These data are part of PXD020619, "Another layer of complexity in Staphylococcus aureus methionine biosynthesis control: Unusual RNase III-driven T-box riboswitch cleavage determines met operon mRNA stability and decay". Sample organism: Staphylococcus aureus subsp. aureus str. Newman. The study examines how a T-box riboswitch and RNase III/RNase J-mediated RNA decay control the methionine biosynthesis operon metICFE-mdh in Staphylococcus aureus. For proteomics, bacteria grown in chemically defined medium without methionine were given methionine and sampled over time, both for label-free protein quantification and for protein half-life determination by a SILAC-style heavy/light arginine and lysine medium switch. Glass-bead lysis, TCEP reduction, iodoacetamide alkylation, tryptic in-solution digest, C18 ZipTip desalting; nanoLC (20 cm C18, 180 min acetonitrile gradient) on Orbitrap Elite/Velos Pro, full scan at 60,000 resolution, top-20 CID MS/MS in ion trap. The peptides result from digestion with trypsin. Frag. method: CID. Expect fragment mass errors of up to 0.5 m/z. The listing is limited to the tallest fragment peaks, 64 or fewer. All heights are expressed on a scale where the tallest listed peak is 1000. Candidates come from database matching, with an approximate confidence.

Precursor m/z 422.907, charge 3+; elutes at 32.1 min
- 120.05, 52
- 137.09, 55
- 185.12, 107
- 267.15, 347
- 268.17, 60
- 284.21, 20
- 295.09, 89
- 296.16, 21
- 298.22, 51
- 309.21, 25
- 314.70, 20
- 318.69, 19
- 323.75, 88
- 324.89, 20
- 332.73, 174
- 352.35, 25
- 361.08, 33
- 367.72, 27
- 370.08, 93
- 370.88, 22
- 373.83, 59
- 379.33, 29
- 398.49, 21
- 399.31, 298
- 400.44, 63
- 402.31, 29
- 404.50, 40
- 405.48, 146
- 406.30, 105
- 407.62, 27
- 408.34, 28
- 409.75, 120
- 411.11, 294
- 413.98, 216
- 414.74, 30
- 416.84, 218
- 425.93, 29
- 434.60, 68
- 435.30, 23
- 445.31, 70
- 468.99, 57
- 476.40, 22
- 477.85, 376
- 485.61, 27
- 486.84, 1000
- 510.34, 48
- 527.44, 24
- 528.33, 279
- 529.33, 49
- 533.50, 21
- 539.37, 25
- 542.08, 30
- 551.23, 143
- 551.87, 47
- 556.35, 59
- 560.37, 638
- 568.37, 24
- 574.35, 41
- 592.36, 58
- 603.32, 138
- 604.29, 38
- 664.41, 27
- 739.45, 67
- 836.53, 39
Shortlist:
* FFK[+8.0142]GDK[+8.0142]ETLR[+10.0083] | 99%
Modified residues: a heavy SILAC label on K3, a heavy SILAC label on K6 and a heavy SILAC label on R10 | Bond coverage: 8 of 9 | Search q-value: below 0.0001 | Organism: Staphylococcus aureus | Observed mass: 1265.699 Da | Order not shown by the fragments: G4-D5
Matched peaks: 185.12 = y1, 298.22 = y2, 399.31 = y3, 528.33 = y4, 664.41 = y5, 332.73 = y5^2+, 836.53 = y7, 486.84 = y8^2+, 560.37 = y9^2+, 295.09 = b2, 603.32 = b5, 739.45 = b6, 370.08 = b6^2+, 510.34 = y4-H2O, 323.75 = y5-H2O^2+, 409.75 = y7-H2O^2+, 477.85 = y8-H2O^2+, 267.15 = a2, 416.84 = parent-H2O^3+, 400.44 = y3 iso1, 529.33 = y4 iso1, 604.29 = b5 iso1